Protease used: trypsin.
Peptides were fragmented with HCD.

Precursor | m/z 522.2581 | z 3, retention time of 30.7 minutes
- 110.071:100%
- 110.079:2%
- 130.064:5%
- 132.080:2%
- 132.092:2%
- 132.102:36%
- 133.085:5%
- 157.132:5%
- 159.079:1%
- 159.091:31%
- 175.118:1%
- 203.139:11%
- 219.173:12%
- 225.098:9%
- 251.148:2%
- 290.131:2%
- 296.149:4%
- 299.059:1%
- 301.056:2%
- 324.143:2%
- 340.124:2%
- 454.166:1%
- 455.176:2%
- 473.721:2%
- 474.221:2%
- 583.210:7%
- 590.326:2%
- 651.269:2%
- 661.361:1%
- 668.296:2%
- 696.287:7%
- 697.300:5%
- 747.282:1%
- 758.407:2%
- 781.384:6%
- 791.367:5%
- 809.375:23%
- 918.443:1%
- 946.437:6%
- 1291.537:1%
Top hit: HSDNELLHWMVAL
Conf.: firm, 99%
Mods: none | Chemical formula: C70H105N19O20S | Calculated mass: 1563.7504 Da | Precursor mass error: +1.3 ppm | Intensity explained: 82% | Backbone bonds with an ion: 9 of 12 | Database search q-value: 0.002 | Precursor neutral mass: 1563.752 Da | Order taken from the database: H1-S2, W9-V11
Ion assignments: imm. H 110.071; y1 132.102; imm. W 159.091; b7 809.375; y2 203.139; b2 225.098; b5 583.210; b6 696.287; b8 946.437; a7 781.384; b7-H2O 791.367; int(HW-CO) 296.149; a6 668.296; b8++ isotope 474.221; int(LH) 251.148; b3 340.124; b8++ 473.721; int(HW) 324.143; b4 454.166; a8 918.443